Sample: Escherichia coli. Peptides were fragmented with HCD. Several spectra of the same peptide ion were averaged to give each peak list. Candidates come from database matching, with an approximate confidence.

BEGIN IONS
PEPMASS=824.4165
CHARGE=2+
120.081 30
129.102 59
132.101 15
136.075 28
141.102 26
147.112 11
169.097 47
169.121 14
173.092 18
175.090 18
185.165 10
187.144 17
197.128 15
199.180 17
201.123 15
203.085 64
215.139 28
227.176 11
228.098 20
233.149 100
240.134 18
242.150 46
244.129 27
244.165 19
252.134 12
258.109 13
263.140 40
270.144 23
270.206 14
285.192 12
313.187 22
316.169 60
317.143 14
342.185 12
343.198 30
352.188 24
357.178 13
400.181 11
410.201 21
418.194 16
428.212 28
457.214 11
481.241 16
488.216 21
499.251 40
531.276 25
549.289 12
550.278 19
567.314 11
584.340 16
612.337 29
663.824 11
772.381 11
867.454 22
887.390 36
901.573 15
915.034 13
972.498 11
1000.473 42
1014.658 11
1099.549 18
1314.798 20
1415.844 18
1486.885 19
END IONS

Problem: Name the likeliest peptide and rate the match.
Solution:
1) AGLADAIC(+57.02)DLVSTGATL	very strong, 99%

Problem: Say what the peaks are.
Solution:
ion	m/z
y1	132.101
y2	233.149
y6	549.289
b3	242.150
b4	313.187
b5	428.212
b6	499.251
b7	612.337
b9	887.390
b10	1000.473
b11	1099.549
y2-H2O	215.139
y4-H2O	343.198
y6-H2O	531.276
b5-H2O	410.201
b6-H2O	481.241
a4	285.192
a7	584.340
int ADA	258.109
int STGA	317.143
int GLAD	357.178
int C(+57.02)DLV	488.216

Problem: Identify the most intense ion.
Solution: m/z 233.149 is assigned as y2, that is, the last 2 residues (TL), charge 1+.